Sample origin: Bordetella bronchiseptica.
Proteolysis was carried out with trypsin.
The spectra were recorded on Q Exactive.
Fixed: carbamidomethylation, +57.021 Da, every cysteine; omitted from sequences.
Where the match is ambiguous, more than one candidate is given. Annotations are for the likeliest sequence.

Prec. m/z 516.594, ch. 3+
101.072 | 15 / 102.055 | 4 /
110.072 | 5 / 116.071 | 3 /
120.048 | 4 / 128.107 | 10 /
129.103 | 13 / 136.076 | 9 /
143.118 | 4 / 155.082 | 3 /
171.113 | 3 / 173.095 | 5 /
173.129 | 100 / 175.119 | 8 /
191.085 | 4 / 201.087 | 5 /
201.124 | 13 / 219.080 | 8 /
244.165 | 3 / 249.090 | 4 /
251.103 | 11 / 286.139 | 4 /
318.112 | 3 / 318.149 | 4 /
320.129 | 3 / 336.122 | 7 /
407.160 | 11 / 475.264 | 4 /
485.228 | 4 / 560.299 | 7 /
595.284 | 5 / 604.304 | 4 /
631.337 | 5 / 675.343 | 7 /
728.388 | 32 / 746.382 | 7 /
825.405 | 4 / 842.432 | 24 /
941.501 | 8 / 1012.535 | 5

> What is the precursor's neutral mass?
Taking the proton mass 1.00728 off the m/z and then multiplying by 3 gives 1546.760 Da.

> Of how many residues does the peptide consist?
Length: 14 residues.

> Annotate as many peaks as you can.
244.165 -> y2 +PK | 560.299 -> y4 +CR | 631.337 -> y5 +A | 728.388 -> y6 +P | 842.432 -> y7 +N | 941.501 -> y8 +V | 1012.535 -> y9 +A | 201.124 -> b2 +TV | 129.103 -> y1-H2O | 825.405 -> y7-NH3 | 173.129 -> a2 | 143.118 -> internal AV-CO | 171.113 -> internal AV | 191.085 -> internal M(+15.99)A-CO | 219.080 -> internal M(+15.99)A | 249.090 -> internal TM(+15.99) | 318.112 -> internal STM(+15.99)-H2O | 318.149 -> internal M(+15.99)AV | 320.129 -> internal TM(+15.99)A | 336.122 -> internal STM(+15.99) | 407.160 -> internal STM(+15.99)A | 485.228 -> internal PACR

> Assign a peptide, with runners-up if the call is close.
TVSTM(+15.99)AVNPACRPK
Confidence: secure, 99%

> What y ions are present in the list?
y2, y4, y5, y6, y7, y8 and y9.

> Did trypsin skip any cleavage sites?
None present.

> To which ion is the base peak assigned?
The peak at m/z 173.129 belongs to a2, i.e. the first 2 residues (TV), charge 1+, minus CO.